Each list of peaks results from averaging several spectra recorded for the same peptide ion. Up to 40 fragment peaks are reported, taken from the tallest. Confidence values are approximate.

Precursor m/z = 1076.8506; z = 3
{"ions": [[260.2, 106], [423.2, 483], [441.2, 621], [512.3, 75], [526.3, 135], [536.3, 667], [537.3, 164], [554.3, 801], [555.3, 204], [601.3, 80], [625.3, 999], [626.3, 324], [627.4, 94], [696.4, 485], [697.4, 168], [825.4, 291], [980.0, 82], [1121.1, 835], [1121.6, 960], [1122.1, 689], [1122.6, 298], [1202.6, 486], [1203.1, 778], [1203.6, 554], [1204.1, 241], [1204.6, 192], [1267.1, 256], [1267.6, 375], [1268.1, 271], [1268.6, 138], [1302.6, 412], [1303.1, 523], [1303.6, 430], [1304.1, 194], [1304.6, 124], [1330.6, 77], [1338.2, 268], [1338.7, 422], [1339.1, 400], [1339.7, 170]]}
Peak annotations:
260.2,y2 +IK
512.3,y4 +HD
1204.6,y10
1303.6,y11 +V
1121.1,y19^2
1267.1,y21^2 +EY
1302.6,y22^2 +A
1338.2,y23^2 +A
441.2,b4
554.3,b5 +L
625.3,b6 +A
696.4,b7 +A
423.2,b4-18
536.3,b5-18
526.3,a5
825.4,b8 or b15^2
555.3,b5 13C
626.3,b6 13C
697.4,b7 13C
Interpretation: Q(pyro)IDTLAAEYPSVTNYLYVTYNGQEHDIK
Assignment confidence: fairly high, 90%
Elemental formula: C146H214N34O49
Calculated mass: 3227.5299 Da
Source protein: Carbamoyl-phosphate synthase [ammonia], mitochondrial (Cps1, P07756)
Organism: Rattus norvegicus

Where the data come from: Sample from Rattus norvegicus. Fragmentation | CID. Fragments were measured at unit resolution, so match them within 0.5 m/z.